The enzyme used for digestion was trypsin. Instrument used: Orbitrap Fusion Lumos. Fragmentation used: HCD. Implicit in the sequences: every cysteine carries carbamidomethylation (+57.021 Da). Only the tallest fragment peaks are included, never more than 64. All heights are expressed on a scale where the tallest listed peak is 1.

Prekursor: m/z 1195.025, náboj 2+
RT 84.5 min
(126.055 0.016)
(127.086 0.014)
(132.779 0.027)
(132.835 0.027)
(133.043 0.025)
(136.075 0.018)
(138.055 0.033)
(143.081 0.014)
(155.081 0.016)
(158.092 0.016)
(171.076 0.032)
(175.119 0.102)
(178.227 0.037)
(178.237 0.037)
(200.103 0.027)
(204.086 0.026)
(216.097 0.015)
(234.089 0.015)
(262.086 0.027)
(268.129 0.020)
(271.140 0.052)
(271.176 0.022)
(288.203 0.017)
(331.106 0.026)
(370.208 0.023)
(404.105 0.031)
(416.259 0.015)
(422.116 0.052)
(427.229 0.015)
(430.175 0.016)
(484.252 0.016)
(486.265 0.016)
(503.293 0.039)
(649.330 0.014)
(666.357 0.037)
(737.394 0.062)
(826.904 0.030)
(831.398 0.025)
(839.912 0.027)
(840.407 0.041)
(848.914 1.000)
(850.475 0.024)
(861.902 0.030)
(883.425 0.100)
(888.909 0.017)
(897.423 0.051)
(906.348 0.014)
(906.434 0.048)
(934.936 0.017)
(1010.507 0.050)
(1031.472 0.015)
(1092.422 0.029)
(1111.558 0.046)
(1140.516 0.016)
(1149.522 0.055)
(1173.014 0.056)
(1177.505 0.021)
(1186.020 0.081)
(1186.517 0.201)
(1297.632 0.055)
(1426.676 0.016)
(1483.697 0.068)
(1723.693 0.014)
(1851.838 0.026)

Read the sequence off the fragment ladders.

Precursor m/z = 1195.025, charge = 2+, neutral mass = 2388.035 Da.

y ladder as read from the C-terminus, with water plus a proton (19.018) as the base:
y1 175.119: +156.101 = R
y2 288.203: +113.084 = L/I
y3 416.259: +128.056 = Q
y4 503.293: +87.034 = S
y5 666.357: +163.064 = Y
y6 737.394: +71.037 = A
y7 850.475: +113.081 = L/I
y8 1010.507: +160.032 = C(+57.02)
y9 1111.558: +101.051 = T
y10 1297.632: +186.074 = W
y11 1426.676: +129.044 = E
y12 1483.697: +57.021 = G
What is left from the last y ion to MH+: 905.35 = a gap (residues unknown)

Stepping through the b ions from the N-terminus, beginning from a proton (1.007):
b2 262.086: +261.079 = a gap (could be C(+57.02) + T, or M(+15.99) + N, in either order)
b3 422.116: +160.030 = C(+57.02)
b ion 906.348: +484.232 = a gap (residues unknown)
b ion 1092.422: +186.074 = a gap (could be W, or A + D, or E + G, in either order)
b ion 1723.693: +631.271 = a gap (residues unknown)

Partial sequence: [261.079 Da]C[484.232 Da]GEWTCLAYSQLR. Leu and Ile weigh the same, so both are written L.

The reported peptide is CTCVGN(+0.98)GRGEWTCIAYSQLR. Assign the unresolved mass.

Gap 261.079 -> C(+57.02)T (261.078)
Gap 484.232 -> VGN(+0.98)GR (484.239)
Total: 2388.041 Da calculated, 2388.035 Da from the precursor.

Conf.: 0.99
Labelled peaks: a1 133.043, immonium Y 136.075, y1-NH3 158.092, y1 175.119, internal SQ 216.097, a2 234.089, b2 262.086, y2-NH3 271.176, y2 288.203, b3-H2O 404.105, y3 416.259, b3 422.116, y4-NH3 486.265, y4 503.293, y5 666.357, y6 737.394, y14-H2O^2 839.912, y14-NH3^2 840.407, y14^2 848.914, y7 850.475, y15-H2O^2 897.423, b8 906.348, y15^2 906.434, y16^2 934.936, y8 1010.507, b10 1092.422, y9 1111.558, p-H2O^2 1186.020, p-NH3^2 1186.517, y10 1297.632, y11 1426.676, y12 1483.697, b15 1723.693, y16-NH3 1851.838